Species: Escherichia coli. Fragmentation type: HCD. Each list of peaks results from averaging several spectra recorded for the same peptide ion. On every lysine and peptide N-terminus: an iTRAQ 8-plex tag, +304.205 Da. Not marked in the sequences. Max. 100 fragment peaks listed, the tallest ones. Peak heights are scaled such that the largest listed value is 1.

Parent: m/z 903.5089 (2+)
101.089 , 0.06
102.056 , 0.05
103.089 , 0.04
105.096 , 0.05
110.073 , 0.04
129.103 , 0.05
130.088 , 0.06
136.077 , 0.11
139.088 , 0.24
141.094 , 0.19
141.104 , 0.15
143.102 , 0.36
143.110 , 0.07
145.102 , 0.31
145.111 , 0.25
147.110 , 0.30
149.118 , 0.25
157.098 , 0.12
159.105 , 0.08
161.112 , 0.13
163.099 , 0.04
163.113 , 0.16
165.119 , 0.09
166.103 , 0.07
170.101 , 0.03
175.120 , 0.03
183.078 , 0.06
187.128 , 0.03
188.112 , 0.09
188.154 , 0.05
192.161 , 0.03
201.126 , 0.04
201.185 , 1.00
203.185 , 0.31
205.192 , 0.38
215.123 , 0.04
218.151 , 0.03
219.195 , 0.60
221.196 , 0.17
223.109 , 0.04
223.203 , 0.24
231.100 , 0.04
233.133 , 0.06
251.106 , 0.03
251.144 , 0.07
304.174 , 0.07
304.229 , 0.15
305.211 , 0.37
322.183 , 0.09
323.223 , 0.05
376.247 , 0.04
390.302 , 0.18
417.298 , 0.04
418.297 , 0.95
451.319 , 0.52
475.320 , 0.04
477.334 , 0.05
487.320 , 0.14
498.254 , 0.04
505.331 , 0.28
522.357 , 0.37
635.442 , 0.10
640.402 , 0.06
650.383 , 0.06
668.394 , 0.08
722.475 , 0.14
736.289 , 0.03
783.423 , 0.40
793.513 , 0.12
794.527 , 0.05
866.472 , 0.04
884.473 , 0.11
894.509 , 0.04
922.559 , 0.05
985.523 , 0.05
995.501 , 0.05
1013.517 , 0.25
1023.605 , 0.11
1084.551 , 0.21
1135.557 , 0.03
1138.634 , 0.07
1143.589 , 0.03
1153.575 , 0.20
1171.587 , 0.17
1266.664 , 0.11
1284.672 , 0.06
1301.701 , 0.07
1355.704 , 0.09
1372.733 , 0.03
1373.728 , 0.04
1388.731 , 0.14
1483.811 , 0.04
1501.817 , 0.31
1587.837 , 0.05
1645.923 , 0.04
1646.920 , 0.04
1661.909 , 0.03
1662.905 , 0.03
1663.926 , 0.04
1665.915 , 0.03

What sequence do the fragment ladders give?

Converting the precursor at m/z 903.5089 (2+) to neutral mass gives 1805.003 Da.

The y ions, taken from the C-terminus, build up from water plus a proton (19.018):
y1 451.319: +432.301 = K(+304.21)
y2 522.357: +71.038 = A
y3 635.442: +113.085 = L/I
y4 722.475: +87.033 = S
y5 793.513: +71.038 = A
y6 922.559: +129.046 = E
y7 1023.605: +101.046 = T
y8 1138.634: +115.029 = D
y9 1301.701: +163.067 = Y
y10 1388.731: +87.030 = S
End of the y ladder to MH+: 417.28 = L/I with the terminal +304.21

Start at 1.007 (a proton) and follow the b series from the N-terminus:
b1 418.297: +417.290 = L/I with the terminal +304.21
b2 505.331: +87.034 = S
b3 668.394: +163.063 = Y
b4 783.423: +115.029 = D
b5 884.473: +101.050 = T
b6 1013.517: +129.044 = E
b7 1084.551: +71.034 = A
b8 1171.587: +87.036 = S
b9 1284.672: +113.085 = L/I
b10 1355.704: +71.032 = A
The last b ion falls 432.30 short of MH+ minus water, which corresponds to K(+304.21)

The peptide in the match is LSYDTEASIAK, at 1805.003 Da by calculation. Telling L from I takes more than these masses.

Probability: 99%
Peak annotations:
y(1) 451.32
y(2) 522.36
y(3) 635.44
y(4) 722.48
y(5) 793.51
y(6) 922.56
y(7) 1023.61
y(8) 1138.63
y(9) 1301.70
y(10) 1388.73
b(1) 418.30
b(2) 505.33
b(3) 668.39
b(4) 783.42
b(5) 884.47
b(6) 1013.52
b(7) 1084.55
b(8) 1171.59
b(9) 1284.67
b(10) 1355.70
b(2)-H2O 487.32
b(3)-H2O 650.38
b(6)-H2O 995.50
b(8)-H2O 1153.58
b(9)-H2O 1266.66
a(1) 390.30
a(2) 477.33
a(3) 640.40
a(6) 985.52
a(8) 1143.59
prec-H2O(2+) 894.51
immonium E 102.06
immonium Y 136.08
cleaved tag 305.21
y(5)+i 794.53